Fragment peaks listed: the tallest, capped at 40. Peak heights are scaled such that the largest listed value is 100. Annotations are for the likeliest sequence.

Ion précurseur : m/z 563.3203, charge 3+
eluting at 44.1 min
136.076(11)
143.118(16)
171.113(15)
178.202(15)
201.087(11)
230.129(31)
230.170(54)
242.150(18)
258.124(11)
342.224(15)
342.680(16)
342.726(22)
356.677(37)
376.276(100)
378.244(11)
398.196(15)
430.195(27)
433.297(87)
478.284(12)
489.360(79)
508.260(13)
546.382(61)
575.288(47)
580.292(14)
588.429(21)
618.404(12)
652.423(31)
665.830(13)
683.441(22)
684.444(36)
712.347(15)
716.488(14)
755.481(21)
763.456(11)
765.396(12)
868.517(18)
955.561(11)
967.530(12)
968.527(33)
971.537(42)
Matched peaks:
- y1 +K(tmt), 376.276
- y2 +L, 489.360
- y3 +V, 588.429
- y4 +Q, 716.488
- b3 +(tmt)-ETD, 575.288
- b4 +H, 712.347
- b4²⁺, 356.677
- b5²⁺ +M(ox), 430.195
- tag ion, 230.170
Match: (tmt)-ETDHM(ox)LQVLK(tmt) - high, 99%
Modified residues: a TMT 6/10/11-plex tag on the N-terminus, oxidation on M5 and a TMT 6/10/11-plex tag on K10
Chemical formula: C68[13C]8H128N16[15N]2O22S
Calculated monoisotopic mass: 1686.9380 Da
Precursor error: +0.6 ppm
Backbone bonds with an ion: 7 of 9
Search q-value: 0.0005
Protein: Utrophin (Utrn, E9Q6R7)
Protein's organism: Mus musculus
Stretches of unproven order: E1-D3

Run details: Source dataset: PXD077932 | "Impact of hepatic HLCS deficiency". Source organism: Mus musculus. Sample details: run type: fraction series; material: liver; genotype: Hlcs floxed; time: 24 h fasted; tmt mix: eGFP-injected control and iCre-injected Hlcs liver knockout; fraction: 14. Digestion protease: trypsin. These are HCD spectra acquired on Orbitrap Fusion Lumos.